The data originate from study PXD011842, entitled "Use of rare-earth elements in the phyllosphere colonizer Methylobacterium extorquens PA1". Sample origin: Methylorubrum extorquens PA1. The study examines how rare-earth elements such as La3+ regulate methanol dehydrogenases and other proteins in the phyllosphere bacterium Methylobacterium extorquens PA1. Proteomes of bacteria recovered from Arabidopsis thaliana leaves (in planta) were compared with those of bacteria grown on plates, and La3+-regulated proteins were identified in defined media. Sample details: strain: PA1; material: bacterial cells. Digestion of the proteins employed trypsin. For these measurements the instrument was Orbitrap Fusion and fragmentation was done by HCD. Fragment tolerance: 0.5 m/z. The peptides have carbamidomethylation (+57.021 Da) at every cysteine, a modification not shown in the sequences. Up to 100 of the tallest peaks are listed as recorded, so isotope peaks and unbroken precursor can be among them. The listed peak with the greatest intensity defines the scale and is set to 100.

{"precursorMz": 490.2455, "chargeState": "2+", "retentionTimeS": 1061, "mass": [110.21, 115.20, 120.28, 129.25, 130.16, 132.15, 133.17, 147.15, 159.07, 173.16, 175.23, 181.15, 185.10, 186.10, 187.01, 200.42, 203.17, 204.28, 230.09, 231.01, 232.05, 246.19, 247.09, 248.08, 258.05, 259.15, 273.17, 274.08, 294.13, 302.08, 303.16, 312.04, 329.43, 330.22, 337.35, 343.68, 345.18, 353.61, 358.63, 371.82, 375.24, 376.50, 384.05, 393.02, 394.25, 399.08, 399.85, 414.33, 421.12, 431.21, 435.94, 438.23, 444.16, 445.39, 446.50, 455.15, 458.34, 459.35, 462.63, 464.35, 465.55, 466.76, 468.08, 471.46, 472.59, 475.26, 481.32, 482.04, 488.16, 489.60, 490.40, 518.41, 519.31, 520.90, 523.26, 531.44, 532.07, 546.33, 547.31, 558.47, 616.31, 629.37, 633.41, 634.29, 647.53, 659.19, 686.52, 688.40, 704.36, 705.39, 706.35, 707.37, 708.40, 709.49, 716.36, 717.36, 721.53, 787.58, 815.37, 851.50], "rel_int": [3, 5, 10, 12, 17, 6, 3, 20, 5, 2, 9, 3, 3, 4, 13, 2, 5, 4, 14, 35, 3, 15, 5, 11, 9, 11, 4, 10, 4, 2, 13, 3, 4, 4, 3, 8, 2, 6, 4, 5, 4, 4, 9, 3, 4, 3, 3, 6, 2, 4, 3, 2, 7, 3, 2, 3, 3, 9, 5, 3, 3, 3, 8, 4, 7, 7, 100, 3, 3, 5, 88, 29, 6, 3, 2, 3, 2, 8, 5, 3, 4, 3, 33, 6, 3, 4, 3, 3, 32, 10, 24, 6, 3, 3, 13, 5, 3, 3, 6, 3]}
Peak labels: 147.15 (y1 +K) | 246.19 (y2 +V) | 303.16 (y3 +G) | 431.21 (y4 +Q) | 518.41 (y5 +S) | 633.41 (y6 +D) | 704.36 (y7 +A) | 851.50 (y8 +F) | 130.16 (y1-NH3) | 616.31 (y6-NH3) | 343.68 (y7-H2O++) | 258.05 (b2-H2O) | 259.15 (b2-NH3) | 444.16 (b4-H2O) | 716.36 (b7-H2O) | 815.37 (b8-H2O) | 248.08 (a2) | 706.35 (a7) | 481.32 (precursor-H2O++) | 120.28 (immonium F) | 519.31 (y5 isotope) | 634.29 (y6 isotope) | 705.39 (y7 isotope)
First choice: QFADSQGVK (confidence 99%)
PTMs: none; Elemental formula: C42H66N12O15; Theoretical neutral mass: 978.4771 Da; Precursor error: -0.6 ppm; Explained intensity: 46%; Cleavages seen: 8 of 8; Species: Methylorubrum extorquens; Precursor neutral mass: 978.476 Da; Stretches of unproven order: none